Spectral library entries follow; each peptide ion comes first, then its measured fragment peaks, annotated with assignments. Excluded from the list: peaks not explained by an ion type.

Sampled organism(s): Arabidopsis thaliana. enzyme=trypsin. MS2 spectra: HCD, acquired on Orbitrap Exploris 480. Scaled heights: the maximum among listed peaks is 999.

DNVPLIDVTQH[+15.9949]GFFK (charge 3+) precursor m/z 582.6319
Mz 120.081; ab 89; annotation Imm-F
Mz 129.103; ab 46; annotation y_1-H2O
Mz 130.087; ab 35; annotation y_1-NH3
Mz 147.113; ab 78; annotation y_1
Mz 183.150; ab 389; annotation int. PL-CO
Mz 199.181; ab 51; annotation int. LI-CO
Mz 202.083; ab 130; annotation a_2
Mz 211.145; ab 486; annotation int. PL
Mz 212.067; ab 129; annotation b_2-H2O
Mz 213.052; ab 150; annotation b_2-NH3
Mz 227.176; ab 36; annotation int. LI
Mz 229.119; ab 35; annotation int. ID
Mz 230.078; ab 999; annotation b_2
Mz 294.183; ab 34; annotation y_2
Mz 301.154; ab 34; annotation a_3
Mz 324.229; ab 85; annotation int. PLI
Mz 329.146; ab 54; annotation b_3
Mz 439.256; ab 255; annotation int. PLID
Mz 498.272; ab 70; annotation y_4
Mz 538.326; ab 37; annotation int. PLIDV
Mz 634.299; ab 56; annotation y_5-NH3
Mz 651.327; ab 84; annotation y_5
Mz 709.375; ab 41; annotation y_12 2+
Mz 762.365; ab 41; annotation y_6-NH3
Mz 779.383; ab 105; annotation y_6
Mz 880.431; ab 289; annotation y_7
Mz 979.500; ab 146; annotation y_8
Mz 1094.530; ab 268; annotation y_9
Mz 1207.616; ab 157; annotation y_10
Mz 1320.698; ab 76; annotation y_11
Match confidence: 0.90